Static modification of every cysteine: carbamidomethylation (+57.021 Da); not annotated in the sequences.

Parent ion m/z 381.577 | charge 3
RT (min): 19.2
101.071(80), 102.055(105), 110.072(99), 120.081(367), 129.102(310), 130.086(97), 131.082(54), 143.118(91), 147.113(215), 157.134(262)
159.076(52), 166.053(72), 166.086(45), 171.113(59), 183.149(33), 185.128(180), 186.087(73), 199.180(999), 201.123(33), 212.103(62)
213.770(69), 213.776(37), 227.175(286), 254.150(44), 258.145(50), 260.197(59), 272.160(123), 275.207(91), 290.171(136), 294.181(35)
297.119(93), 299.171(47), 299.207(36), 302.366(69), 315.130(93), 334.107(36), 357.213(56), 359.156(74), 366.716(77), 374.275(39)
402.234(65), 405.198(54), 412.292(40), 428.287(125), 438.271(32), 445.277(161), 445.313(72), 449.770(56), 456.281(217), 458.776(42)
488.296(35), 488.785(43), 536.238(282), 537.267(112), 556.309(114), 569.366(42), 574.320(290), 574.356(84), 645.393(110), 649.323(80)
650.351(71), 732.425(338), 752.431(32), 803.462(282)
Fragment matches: y1 at 147.113, y2 at 275.207, y3 at 374.275, y4 at 445.313, y5 at 574.356, y6 at 645.393, y7 at 732.425, y7²⁺ at 366.716, y8 at 803.462, y8²⁺ at 402.234, y9²⁺ at 458.776, b2 at 227.175, b6 at 569.366, y1-H2O at 129.102, y1-NH3 at 130.086, y4-NH3 at 428.287, y9-H2O²⁺ at 449.770, a2 at 199.180, internal-LAS-H2O at 254.150, internal-LAS at 272.160, internal-AVK at 299.207, internal-ASAE at 359.156, imm E at 102.055
Suggested sequence: LLLASAEAVKK (confidence 99%)
Molecular formula: C52H95N13O15 | Calculated mass: 1141.7071 Da | Share of listed intensity explained: 49% | Backbone bonds with an ion: 9 of 10 | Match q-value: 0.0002 | Termini: one end was not made by the enzyme | Order not fixed by the main ion series: none

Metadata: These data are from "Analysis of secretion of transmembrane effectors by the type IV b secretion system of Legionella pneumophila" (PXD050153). The sample was sourced from Legionella pneumophila. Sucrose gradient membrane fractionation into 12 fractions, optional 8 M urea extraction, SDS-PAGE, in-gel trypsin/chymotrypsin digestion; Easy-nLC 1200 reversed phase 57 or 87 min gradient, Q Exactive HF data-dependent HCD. Protein cleavage by trypsin. Dissociation method: HCD.